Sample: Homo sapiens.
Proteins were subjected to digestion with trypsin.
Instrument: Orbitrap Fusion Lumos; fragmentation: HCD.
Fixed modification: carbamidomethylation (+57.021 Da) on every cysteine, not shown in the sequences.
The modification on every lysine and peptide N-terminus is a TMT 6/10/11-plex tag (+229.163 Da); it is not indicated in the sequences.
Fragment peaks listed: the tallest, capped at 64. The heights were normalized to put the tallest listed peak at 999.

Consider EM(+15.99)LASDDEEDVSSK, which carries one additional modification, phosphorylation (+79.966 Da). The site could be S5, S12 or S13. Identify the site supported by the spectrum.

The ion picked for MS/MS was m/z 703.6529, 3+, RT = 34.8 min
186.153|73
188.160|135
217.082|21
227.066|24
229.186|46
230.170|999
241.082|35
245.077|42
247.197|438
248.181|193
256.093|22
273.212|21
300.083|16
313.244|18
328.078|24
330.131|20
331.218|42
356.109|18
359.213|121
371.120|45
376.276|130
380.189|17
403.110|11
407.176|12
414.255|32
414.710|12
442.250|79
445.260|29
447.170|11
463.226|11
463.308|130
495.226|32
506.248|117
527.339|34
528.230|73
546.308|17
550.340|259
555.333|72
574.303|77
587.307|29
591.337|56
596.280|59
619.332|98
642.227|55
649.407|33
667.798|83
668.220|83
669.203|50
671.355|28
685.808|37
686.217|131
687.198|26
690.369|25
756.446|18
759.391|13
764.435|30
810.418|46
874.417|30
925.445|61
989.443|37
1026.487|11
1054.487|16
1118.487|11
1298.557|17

The fragment evidence, y3 at 550.340, y4 at 649.407 and y5 at 764.435, agrees with S5 but not with S12. The ion evidence from y2 at 463.308, y3 at 550.340 and y4 at 649.407 matches a modified S5 and not a modification on S13. site: S5 | peptide: EM(+15.99)LAS(+79.97)DDEEDVSSK.

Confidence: 0.99
Fragment matches:
| m/z | ion |
|---|---|
| 376.276 | y1 |
| 463.308 | y2 |
| 550.340 | y3 |
| 649.407 | y4 |
| 764.435 | y5 |
| 359.213 | b1 |
| 506.248 | b2 |
| 619.332 | b3 |
| 690.369 | b4 |
| 442.250 | b2-CH4SO |
| 555.333 | b3-CH4SO |
| 759.391 | b5-H3PO4 |
| 874.417 | b6-H3PO4 |
| 989.443 | b7-H3PO4 |
| 1118.487 | b8-H3PO4 |
| 331.218 | a1 |
| 591.337 | a3 |
| 230.170 | tag ion |